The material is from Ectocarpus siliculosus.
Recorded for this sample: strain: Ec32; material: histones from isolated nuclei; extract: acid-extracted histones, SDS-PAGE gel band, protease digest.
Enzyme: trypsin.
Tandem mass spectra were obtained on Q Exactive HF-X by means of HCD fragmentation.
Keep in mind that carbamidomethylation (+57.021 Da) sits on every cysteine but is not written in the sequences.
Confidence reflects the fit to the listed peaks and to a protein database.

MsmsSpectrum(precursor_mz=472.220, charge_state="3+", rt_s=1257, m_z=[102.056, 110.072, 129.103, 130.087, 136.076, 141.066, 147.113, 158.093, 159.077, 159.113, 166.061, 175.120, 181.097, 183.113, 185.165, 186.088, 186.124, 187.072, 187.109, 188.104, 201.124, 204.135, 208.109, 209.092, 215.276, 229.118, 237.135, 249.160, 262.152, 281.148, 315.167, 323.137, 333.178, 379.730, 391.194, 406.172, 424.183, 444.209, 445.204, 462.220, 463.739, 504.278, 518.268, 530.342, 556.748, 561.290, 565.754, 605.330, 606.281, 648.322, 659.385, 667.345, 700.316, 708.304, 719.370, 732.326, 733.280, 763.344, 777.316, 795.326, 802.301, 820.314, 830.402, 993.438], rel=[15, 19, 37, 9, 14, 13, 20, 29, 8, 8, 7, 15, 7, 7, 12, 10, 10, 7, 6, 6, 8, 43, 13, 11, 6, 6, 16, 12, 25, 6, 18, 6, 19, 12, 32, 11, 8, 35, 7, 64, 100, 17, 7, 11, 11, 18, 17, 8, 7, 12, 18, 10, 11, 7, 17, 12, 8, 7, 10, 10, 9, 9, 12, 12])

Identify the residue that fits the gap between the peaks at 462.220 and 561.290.
The separation is 99.070, consistent with valine (V) at residue mass 99.068.

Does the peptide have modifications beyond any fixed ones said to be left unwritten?
Yes, report deamidation on Q11.

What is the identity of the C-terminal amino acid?
Lysine, written K.

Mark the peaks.
y_1 at 147.113, y_2 at 204.135, y_3 at 333.178, y_4 at 462.220, y_5 at 561.290, y_5^2 at 281.148, y_6 at 648.322, y_7 at 763.344, y_9 at 993.438, y_10^2 at 565.754, b_2 at 186.088, y_1-H2O at 129.103, y_1-NH3 at 130.087, y_2-H2O at 186.124, y_2-NH3 at 187.109, y_3-H2O at 315.167, y_4-H2O at 444.209, y_10-H2O^2 at 556.748, y_11-H2O^2 at 606.281, a_2 at 158.093, immonium E at 102.056, immonium H at 110.072

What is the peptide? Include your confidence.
{"NAVHTEDSVEQ(deam)GK": "99%"}